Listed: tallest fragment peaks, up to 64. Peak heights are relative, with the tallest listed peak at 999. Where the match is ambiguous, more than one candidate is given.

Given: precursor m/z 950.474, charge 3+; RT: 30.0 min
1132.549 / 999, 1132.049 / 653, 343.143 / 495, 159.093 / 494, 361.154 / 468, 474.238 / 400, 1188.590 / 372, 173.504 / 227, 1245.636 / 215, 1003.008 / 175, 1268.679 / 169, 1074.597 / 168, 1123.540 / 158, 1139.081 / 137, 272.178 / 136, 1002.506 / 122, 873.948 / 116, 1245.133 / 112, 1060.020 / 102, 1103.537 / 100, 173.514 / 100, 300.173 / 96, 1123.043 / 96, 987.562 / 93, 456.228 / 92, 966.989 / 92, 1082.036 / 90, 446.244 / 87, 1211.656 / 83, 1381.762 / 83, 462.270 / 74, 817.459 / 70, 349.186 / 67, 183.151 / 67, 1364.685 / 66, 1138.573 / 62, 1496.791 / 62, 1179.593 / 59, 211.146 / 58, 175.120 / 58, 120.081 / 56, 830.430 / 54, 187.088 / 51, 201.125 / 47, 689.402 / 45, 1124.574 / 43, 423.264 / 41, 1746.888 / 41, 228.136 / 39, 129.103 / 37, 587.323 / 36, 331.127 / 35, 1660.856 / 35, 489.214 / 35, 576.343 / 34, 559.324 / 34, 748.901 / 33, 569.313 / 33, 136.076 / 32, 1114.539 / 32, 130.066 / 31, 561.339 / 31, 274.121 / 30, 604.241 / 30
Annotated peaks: Imm-Y = 136.076; Imm-W = 159.093; y(1) = 175.120; LS internal = 201.125; QV internal = 228.136; WL-CO internal = 272.178; SW internal = 274.121; WL internal = 300.173; GSDA internal = 331.127; b(3)-H2O = 343.143; y(3) = 349.186; b(3) = 361.154; a(4) = 446.244; b(4)-H2O = 456.228; y(4) = 462.270; b(4) = 474.238; a(5) = 559.324; y(5) = 561.339; b(5)-H2O = 569.313; b(5) = 587.323; y(6) = 689.402; y(14)²⁺ = 748.901; y(7) = 817.459; y(15)²⁺ = 830.430; y(16)²⁺ = 873.948; y(17)²⁺ = 966.989; y(9) = 987.562; y(18)²⁺ = 1002.506; y(18)²⁺ iso1 = 1003.008; y(19)²⁺ = 1060.020; y(10) = 1074.597; y(21)-H2O²⁺ = 1123.043; y(21)-NH3²⁺ = 1123.540; y(21)²⁺ = 1132.049; y(21)²⁺ iso1 = 1132.549; y(22)-H2O²⁺ = 1179.593; y(22)²⁺ = 1188.590; y(11) = 1211.656; y(23)²⁺ = 1245.133; y(23)²⁺ iso1 = 1245.636; y(12) = 1268.679; y(13) = 1381.762; y(14) = 1496.791; y(16) = 1746.888
Matches:
1. SSWLIGSDAWSYDLGHSGIQQVLSSR (99%)
Mods: none; Chemical formula: C126H189N35O41; Theoretical neutral mass: 2848.3780 Da; Intensity explained: 84%; Bond coverage: 20 of 25; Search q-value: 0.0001; Taxon: Saccharomyces cerevisiae

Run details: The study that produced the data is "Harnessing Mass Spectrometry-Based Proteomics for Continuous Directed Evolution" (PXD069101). Species sampled: Saccharomyces cerevisiae. Recorded for this sample: method: nano C18 LC, Orbitrap Fusion DDA, label-free. The protease here was trypsin. Tandem mass spectra were obtained by HCD.